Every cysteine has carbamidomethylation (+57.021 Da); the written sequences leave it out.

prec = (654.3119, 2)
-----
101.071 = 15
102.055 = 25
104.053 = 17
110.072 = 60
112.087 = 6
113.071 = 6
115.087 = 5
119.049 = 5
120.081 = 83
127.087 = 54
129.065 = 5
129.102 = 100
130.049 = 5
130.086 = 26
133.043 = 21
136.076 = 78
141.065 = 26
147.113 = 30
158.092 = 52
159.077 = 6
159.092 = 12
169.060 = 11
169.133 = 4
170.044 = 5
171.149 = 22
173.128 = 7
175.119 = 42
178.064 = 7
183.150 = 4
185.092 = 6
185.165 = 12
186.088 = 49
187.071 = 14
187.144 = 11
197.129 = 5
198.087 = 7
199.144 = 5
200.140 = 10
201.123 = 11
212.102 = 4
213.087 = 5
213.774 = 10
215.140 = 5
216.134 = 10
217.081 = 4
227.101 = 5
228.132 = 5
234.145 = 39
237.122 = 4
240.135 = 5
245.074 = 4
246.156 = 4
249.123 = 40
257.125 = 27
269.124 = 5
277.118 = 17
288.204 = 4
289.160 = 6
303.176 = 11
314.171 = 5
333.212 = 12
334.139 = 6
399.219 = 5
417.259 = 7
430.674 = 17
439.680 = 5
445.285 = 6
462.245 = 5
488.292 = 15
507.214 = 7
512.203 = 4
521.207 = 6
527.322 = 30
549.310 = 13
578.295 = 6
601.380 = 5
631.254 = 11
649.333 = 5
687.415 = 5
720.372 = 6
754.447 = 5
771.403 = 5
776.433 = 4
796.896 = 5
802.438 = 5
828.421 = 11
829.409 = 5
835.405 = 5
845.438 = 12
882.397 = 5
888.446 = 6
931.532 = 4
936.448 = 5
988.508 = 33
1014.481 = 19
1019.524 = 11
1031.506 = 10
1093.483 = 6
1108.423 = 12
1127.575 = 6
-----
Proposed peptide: FEGEDELAAK(carb)R
Match probability: 0.90
Other contenders: nothing close
Modified residues: carbamylation on K10
Chemical formula: C55H86N16O21
Monoisotopic mass: 1306.6153 Da
Precursor error: -4.7 ppm
Protein's organism: Dreissena polymorpha
Fragment matches:
102.055	imm(E)
112.087	imm(R-NH3)
120.081	imm(F)
158.092	y1-NH3
175.119	y1
249.123	a2
277.118	b2
314.171	internal ELA
334.139	b3
417.259	y3
488.292	y4
601.380	y5
828.421	y7-NH3
845.438	y7
1014.481	y9-NH3
1031.506	y9

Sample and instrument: Sample species: Dreissena polymorpha. Enzymatic digestion was performed using trypsin. Run on Q Exactive.